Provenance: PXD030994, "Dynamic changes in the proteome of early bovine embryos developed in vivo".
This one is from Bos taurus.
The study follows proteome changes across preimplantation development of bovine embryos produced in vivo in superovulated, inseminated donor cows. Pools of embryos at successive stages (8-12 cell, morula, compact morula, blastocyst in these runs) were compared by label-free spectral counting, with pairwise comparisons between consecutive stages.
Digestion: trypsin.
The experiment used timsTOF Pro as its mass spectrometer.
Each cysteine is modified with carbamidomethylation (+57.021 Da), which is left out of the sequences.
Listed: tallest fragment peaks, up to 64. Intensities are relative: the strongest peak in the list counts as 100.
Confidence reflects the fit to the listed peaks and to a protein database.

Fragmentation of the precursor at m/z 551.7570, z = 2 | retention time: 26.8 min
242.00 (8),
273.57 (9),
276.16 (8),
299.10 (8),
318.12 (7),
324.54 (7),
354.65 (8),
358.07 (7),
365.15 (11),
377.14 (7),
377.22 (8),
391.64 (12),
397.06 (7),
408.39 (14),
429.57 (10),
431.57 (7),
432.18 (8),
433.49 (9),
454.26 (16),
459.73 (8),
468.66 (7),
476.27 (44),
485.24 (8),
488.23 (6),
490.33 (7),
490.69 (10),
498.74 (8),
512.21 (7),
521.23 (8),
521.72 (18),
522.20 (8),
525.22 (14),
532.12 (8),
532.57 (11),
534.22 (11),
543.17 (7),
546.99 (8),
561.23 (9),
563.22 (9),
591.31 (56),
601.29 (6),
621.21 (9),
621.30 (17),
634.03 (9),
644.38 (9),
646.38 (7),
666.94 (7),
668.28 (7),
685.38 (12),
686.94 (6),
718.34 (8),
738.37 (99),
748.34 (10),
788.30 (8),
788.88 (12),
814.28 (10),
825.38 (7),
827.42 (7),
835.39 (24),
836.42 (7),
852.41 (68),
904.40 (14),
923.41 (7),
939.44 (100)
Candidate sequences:
1. YSNFDVTTR, probability 99%
Modifications: none | Molecular formula: C48H71N13O17 | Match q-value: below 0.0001 | Neutral mass: 1101.499 Da
Identified fragments: y(2) (276.16); b(3) (365.15); internal-NFD (377.14); y(3) (377.22); y(4) (476.27); b(4) (512.21); y(5) (591.31); y(6) (738.37); y(7)-17 (835.39); y(7) (852.41); y(8) (939.44)